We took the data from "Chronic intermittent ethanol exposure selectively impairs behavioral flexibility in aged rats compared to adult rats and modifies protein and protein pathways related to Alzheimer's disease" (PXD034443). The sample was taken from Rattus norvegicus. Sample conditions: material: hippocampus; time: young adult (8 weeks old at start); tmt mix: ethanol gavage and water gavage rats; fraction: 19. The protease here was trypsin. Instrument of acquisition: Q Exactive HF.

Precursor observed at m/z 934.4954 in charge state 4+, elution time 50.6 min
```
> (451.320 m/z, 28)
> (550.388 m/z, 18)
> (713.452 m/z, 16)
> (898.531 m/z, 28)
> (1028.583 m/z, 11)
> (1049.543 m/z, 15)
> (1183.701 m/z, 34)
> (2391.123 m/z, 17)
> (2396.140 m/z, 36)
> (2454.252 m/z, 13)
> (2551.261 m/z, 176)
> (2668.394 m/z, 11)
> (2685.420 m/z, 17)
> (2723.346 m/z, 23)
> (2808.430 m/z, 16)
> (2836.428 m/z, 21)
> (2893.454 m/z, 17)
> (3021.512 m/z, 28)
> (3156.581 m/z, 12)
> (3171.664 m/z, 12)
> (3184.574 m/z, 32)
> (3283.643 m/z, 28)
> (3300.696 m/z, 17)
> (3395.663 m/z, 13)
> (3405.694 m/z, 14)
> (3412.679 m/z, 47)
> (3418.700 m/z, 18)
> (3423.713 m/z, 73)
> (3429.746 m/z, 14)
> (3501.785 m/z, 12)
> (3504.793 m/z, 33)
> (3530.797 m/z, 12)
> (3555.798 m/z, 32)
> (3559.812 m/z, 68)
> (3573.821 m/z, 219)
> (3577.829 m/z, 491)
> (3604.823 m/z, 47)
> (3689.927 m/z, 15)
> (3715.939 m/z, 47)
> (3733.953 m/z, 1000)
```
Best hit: [TMTpro]-EEASSQLPGAERPGRPASSPQDATIGQYVK[TMTpro]
Estimated confidence: 0.60
Precursor neutral mass: 3733.952 Da
Ion assignments:
451.320: y(1)
550.388: y(2)
713.452: y(3)
898.531: y(5)
1183.701: y(8)
1049.543: b(7)
2668.394: y(23)-H2O